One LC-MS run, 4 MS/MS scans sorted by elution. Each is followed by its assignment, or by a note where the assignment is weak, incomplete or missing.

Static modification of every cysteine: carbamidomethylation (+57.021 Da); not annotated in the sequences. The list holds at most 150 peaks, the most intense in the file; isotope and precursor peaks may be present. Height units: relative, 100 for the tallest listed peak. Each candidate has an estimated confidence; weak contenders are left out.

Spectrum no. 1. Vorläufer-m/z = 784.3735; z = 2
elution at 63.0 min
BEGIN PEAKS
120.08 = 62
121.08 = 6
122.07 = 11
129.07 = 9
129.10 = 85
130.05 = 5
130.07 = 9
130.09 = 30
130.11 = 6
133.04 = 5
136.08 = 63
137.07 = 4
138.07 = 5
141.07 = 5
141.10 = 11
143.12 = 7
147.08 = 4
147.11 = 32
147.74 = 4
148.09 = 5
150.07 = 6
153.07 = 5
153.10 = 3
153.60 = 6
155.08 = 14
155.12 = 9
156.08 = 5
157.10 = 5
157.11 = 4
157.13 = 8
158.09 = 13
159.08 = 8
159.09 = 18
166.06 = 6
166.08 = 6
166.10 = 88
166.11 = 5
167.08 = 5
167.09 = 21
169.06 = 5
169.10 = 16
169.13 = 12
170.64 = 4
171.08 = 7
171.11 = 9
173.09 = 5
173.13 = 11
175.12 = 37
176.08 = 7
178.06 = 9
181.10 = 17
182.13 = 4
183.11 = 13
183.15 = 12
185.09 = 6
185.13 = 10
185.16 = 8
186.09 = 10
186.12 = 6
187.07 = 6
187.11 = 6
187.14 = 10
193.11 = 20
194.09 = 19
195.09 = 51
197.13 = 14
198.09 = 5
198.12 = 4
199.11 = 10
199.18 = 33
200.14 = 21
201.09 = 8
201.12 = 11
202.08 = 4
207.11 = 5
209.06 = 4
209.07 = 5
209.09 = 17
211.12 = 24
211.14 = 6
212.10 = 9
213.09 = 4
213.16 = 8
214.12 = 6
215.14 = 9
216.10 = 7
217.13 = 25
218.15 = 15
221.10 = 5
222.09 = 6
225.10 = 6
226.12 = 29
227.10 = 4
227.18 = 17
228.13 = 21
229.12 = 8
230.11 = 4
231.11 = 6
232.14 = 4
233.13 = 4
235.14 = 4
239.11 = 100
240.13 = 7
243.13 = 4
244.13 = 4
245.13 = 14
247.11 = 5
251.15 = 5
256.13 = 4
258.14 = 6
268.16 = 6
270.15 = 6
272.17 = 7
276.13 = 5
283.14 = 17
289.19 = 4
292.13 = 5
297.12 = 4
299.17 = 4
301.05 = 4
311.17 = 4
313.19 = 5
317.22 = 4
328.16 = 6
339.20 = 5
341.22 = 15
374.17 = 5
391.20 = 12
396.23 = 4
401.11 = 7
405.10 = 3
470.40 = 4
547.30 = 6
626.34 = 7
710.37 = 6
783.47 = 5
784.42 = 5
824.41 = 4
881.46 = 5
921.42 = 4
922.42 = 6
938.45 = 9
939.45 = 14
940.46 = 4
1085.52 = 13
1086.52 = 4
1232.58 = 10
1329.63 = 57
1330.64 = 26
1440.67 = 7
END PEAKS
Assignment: HTPFFNNYRPQF 99%
Fragment assignments: 120.08 [immonium F] | 121.08 [immonium F 13C] | 136.08 [immonium Y] | 166.08 [y1] | 211.12 [a2] | 221.10 [b2-H2O] | 239.11 [b2] | 276.13 [y2-H2O] | 374.17 [y3-NH3] | 391.20 [y3] | 547.30 [y4] | 710.37 [y5] | 824.41 [y6] | 921.42 [y7-NH3] | 938.45 [y7] | 1085.52 [y8] | 1086.52 [y8 13C] | 1232.58 [y9] | 1329.63 [y10] | 1330.64 [y10 13C]

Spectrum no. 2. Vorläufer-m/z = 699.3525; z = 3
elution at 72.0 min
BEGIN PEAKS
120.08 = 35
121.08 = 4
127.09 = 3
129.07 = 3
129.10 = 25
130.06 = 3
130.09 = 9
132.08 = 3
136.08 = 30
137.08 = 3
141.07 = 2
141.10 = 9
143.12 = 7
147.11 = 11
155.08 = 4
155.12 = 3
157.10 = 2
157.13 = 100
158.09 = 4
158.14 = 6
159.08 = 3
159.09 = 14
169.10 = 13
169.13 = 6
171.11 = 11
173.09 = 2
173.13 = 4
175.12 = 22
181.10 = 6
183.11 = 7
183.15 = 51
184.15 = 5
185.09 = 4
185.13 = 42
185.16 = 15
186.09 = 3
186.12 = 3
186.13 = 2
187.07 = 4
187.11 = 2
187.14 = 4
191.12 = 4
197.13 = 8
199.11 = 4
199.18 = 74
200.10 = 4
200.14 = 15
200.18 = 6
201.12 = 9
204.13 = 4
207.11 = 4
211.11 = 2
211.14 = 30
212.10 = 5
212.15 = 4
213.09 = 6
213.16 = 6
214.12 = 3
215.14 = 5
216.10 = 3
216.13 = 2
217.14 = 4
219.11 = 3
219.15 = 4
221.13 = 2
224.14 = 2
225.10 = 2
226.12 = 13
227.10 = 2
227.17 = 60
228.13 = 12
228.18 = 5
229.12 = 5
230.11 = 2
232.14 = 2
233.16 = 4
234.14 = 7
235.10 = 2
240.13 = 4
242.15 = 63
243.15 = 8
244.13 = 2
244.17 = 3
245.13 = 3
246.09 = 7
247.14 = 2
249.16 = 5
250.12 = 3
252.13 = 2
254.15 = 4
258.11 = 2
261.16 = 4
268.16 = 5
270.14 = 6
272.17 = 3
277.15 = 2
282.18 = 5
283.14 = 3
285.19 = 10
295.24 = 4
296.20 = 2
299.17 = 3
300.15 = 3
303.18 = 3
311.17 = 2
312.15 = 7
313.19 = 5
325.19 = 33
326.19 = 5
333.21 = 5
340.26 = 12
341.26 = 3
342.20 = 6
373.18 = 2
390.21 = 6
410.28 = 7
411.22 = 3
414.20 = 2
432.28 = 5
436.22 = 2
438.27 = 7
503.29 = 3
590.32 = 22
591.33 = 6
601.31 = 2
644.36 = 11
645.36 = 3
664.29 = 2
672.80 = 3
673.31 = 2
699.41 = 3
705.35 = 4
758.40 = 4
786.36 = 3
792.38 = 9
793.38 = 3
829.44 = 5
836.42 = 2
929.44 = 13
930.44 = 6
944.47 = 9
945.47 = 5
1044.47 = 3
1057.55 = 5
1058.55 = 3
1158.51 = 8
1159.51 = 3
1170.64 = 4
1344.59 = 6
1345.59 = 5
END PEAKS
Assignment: AIGAPINIWNDHSDSLSQR at M+2 98%
Fragment assignments: 157.13 [a2] | 158.09 [y1-NH3] | 158.14 [a2 13C] | 159.09 [immonium W] | 175.12 [y1] | 185.13 [b2] | 224.14 [b3-H2O] | 226.12 [int(GAP)] | 242.15 [b3] | 243.15 [b3 13C] | 282.18 [int(API)] | 285.19 [a4] | 303.18 [y2] | 313.19 [b4] | 325.19 [int(PIN)] | 326.19 [int(PIN) 13C] | 373.18 [y3-NH3] | 390.21 [y3] | 438.27 [int(PINI)] | 503.29 [y4] | 590.32 [y5] | 591.33 [y5 13C] | 664.29 [y11-NH3++] | 672.80 [y11++] | 673.31 [y11++ 13C] | 705.35 [y6] | 786.36 [y13++] | 792.38 [y7] | 793.38 [y7 13C] | 929.44 [y8] | 930.44 [y8 13C] | 1044.47 [y9] | 1158.51 [y10] | 1159.51 [y10 13C] | 1344.59 [y11] | 1345.59 [y11 13C]

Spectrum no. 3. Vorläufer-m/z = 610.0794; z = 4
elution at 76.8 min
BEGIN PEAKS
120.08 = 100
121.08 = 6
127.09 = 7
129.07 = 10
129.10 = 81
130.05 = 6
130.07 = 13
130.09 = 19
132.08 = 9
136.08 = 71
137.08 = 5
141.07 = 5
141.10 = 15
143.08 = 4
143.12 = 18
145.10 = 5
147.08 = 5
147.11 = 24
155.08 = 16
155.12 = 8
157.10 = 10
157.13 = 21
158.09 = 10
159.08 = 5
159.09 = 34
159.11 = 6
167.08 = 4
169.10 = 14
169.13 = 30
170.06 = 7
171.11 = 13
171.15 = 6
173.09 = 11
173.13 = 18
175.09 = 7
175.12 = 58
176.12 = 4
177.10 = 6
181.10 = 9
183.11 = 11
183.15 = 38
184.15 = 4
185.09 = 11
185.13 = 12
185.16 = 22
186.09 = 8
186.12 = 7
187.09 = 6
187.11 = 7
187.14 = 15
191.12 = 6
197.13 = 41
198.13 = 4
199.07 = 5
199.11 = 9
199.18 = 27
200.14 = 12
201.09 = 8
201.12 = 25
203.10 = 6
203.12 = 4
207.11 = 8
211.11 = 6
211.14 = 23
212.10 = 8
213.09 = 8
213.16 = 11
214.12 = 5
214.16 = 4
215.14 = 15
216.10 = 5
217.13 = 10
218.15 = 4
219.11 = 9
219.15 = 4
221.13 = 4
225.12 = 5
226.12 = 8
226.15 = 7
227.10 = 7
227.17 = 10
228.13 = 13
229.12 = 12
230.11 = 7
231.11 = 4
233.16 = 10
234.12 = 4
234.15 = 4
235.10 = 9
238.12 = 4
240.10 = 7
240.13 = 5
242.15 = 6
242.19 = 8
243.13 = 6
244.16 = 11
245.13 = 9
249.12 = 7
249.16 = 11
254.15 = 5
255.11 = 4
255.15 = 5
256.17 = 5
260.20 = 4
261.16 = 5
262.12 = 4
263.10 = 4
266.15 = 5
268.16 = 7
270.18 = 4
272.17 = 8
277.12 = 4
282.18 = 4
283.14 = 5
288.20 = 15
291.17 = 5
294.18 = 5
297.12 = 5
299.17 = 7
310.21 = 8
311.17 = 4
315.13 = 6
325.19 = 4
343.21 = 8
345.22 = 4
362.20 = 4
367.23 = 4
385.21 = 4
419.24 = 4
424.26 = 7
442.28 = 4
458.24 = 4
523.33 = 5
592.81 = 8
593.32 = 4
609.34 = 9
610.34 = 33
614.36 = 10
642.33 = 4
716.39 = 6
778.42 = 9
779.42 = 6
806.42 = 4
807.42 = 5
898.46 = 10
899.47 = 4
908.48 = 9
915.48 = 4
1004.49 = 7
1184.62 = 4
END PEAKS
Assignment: none found

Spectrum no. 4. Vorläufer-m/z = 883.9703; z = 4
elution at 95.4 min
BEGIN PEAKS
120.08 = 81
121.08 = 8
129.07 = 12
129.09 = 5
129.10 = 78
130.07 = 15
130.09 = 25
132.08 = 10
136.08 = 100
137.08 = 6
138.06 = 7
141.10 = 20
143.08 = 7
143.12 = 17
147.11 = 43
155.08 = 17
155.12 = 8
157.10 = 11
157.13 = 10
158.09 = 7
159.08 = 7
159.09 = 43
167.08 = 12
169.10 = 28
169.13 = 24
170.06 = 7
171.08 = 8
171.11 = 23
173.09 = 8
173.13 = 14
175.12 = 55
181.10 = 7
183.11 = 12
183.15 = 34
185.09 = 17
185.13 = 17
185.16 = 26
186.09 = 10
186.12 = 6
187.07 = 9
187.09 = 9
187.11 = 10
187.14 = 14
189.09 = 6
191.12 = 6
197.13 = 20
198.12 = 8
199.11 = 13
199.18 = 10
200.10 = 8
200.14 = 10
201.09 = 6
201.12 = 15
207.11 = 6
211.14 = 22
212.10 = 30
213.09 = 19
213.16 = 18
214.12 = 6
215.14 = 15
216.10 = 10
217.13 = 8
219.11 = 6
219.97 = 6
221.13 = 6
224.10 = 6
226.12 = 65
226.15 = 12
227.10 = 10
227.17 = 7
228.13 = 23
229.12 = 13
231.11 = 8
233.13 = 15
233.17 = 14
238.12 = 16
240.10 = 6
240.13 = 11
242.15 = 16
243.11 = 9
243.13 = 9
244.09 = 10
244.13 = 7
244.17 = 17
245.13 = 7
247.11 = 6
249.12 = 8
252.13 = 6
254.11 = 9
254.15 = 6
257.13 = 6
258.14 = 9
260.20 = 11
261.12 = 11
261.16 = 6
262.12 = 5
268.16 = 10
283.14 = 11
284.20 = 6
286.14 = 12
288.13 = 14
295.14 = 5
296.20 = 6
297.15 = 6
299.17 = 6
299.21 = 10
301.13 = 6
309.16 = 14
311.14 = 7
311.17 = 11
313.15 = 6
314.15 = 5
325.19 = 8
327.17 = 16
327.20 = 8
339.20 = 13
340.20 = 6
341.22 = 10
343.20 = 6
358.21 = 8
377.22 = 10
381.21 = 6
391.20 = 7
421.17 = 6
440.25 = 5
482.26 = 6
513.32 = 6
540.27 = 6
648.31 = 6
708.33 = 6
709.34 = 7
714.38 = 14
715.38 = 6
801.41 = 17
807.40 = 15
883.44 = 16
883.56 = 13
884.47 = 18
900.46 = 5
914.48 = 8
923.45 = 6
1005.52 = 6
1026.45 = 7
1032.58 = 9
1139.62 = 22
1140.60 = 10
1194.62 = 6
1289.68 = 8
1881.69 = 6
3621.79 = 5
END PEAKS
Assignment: VAGVVGHLNSGTTIPASAIYNQAGLPQISPSATNPK at M+2 50%; alternatively VAGVVGHLN[+0.9840]SGTTIPASAIYNQAGLPQISPSATNPK at M+1 25%; alternatively VAGVVGHLNSGTTIPASAIYN[+0.9840]QAGLPQISPSATNPK at M+1 10%; alternatively something else 15%
Fragment assignments, assuming the first: 129.10 [y1-H2O] | 130.09 [y1-NH3] | 136.08 [immonium Y] | 137.08 [immonium Y 13C] | 143.12 [a2] | 147.11 [y1] | 171.11 [b2] | 200.14 [a3] | 221.13 [y4-H2O++] | 226.15 [y2-H2O] | 228.13 [b3] | 242.15 [int(AGL)] | 244.17 [y2] | 257.13 [int(QAG)] | 268.16 [int(GLP)] | 295.14 [int(TNP-H2O)] | 299.21 [a4] | 313.15 [int(TNP)] | 314.15 [int(NQA)] | 327.17 [int(PASA)] | 327.20 [b4] | 339.20 [int(LPQ)] | 340.20 [y3-H2O] | 343.20 [int(ASAI)] | 358.21 [y3] | 391.20 [int(IYN)] | 440.25 [int(PASAI)] | 714.38 [y7] | 715.38 [y7 13C] | 801.41 [y8] | 914.48 [y9] | 1139.62 [y11] | 1289.68 [b14-NH3]

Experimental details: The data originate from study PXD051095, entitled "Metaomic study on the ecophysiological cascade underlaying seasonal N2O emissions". Long-term metaproteomics, resolved with metagenomes, was combined with ex situ kinetic tests to study the ecophysiology of a nitrous oxide (N2O)-emitting wastewater treatment plant community across seasons. The aim was to find the environmental and operational triggers of nitrification imbalance that lead to N2O emissions. Runs are activated sludge biomass samples collected over time. Conditions of this sample: organism: wastewater treatment plant microbial community; extract: total protein, tryptic peptides. Proteolytic enzyme: trypsin. Spectra were recorded on Q Exactive Plus using HCD fragmentation.